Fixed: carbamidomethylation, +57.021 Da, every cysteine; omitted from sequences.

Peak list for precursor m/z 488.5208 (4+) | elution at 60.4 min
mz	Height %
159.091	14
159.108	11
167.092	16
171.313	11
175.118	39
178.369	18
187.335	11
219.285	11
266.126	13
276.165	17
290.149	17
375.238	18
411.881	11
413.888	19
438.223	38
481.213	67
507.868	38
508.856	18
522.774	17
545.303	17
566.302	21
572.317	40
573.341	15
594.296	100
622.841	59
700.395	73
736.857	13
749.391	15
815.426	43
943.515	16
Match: HQSQIITSLKDPDISIR - 99%
Chemical formula: C84H143N25O28
Calculated monoisotopic mass: 1950.0534 Da
Precursor error: +0.3 ppm
Share of listed intensity explained: 60%
Residues the ladder does not order: H1-Q2, S3-Q4, S8-L9, P12-I14, S15-I16
Peak assignments:
* 175.118 = y1
* 375.238 = y3
* 700.395 = y6
* 815.426 = y7
* 943.515 = y8
* 572.317 = y10^2
* 622.841 = y11^2
* 266.126 = b2
* 481.213 = b4
* 594.296 = b5
* 566.302 = a5

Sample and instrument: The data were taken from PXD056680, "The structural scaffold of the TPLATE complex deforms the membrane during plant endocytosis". The sample analysed here came from Arabidopsis thaliana. The study determines the structure and flexibility of the plant TPLATE endocytic complex by integrative structural approaches including crosslinking mass spectrometry. Proteolysis: trypsin.